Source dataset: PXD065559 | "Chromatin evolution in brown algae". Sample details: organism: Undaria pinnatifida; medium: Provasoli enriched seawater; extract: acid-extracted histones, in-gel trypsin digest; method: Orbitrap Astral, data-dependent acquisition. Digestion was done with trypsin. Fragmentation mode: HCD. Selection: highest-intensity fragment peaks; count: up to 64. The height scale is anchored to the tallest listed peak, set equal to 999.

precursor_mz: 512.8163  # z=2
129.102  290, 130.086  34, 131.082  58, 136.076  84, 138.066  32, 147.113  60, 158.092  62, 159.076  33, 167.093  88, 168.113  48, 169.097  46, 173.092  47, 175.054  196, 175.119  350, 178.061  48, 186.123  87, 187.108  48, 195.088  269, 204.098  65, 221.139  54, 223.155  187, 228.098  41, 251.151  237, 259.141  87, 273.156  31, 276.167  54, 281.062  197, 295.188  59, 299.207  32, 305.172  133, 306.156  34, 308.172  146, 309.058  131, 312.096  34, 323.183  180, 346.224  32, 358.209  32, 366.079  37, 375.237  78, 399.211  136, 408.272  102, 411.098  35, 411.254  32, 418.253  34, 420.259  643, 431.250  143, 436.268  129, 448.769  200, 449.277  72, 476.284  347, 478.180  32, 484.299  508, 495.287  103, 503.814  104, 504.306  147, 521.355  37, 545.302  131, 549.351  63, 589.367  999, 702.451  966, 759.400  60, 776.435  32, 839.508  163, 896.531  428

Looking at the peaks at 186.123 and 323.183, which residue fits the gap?
The peaks are 137.060 apart, matching histidine (H) with residue mass 137.059.

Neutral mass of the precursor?
1023.618 Da. Working: subtract the proton mass 1.00728 from the m/z, then multiply by 2.

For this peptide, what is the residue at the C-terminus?
Arginine [R].

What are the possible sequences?
#1 KGHLLTVTR - near certain, 99%

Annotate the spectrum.
y1-NH3 at 158.092, int. GH-CO at 167.093, b2-H2O at 168.113, b2-NH3 at 169.097, y1 at 175.119, b2 at 186.123, int. GH at 195.088, int. HL-CO at 223.155, int. HL at 251.151, y2-NH3 at 259.141, y2 at 276.167, y5++ at 295.188, b3-H2O at 305.172, b3-NH3 at 306.156, int. GHL at 308.172, b3 at 323.183, y3-NH3 at 358.209, y3 at 375.237, a4 at 408.272, y7-H2O++ at 411.254, b4-H2O at 418.253, y7++ at 420.259, b4 at 436.268, y8++ at 448.769, y4 at 476.284, precursor-H2O++ at 503.814, precursor-NH3++ at 504.306, a5 at 521.355, b5 at 549.351, y5 at 589.367, y6 at 702.451, y7 at 839.508, y8 at 896.531